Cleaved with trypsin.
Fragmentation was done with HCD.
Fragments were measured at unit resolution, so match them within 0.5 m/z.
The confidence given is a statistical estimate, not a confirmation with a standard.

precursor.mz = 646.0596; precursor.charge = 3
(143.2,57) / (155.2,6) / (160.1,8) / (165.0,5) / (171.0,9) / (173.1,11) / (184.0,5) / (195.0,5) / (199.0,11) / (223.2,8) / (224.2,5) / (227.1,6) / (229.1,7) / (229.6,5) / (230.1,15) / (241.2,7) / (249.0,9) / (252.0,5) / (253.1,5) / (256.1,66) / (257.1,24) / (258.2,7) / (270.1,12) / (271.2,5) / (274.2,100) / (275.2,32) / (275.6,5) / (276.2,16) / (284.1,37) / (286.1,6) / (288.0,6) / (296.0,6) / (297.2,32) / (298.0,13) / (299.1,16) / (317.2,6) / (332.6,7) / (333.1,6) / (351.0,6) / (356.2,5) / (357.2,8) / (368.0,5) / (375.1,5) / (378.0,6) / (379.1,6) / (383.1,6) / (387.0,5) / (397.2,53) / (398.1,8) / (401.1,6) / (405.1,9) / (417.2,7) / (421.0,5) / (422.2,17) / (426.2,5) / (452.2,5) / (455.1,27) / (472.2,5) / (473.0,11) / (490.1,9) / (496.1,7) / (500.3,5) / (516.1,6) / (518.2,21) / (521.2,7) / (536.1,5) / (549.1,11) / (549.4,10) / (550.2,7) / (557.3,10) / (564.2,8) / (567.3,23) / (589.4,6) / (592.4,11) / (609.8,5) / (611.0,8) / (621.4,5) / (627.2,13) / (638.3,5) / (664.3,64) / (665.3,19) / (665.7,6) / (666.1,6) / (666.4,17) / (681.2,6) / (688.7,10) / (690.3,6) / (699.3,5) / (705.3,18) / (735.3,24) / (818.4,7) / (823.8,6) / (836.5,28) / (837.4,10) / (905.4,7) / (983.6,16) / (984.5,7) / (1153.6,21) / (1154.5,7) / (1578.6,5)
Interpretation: (+57.02)-LLLSTVVGLFTAPGLHLK
Assignment confidence: 0.70
Peak labels: 143.2 = a1+, 171.0 = b1+, 199.0 = y3++ or b3++, 256.1 = a2+, 284.1 = b2+, 332.6 = y6++, 397.2 = y3+ or b3+, 549.1 = y10++, 557.3 = a5+, 567.3 = y5+, 592.4 = b11-H2O++, 627.2 = y12++, 664.3 = y6+, 665.3 = y6+ isotope, 705.3 = b14-H2O++ or b14-NH3++, 735.3 = y7+, 836.5 = y8+, 837.4 = y8+ isotope, 983.6 = y9+, 984.5 = y9+ isotope, 1153.6 = y11+, 1154.5 = y11+ isotope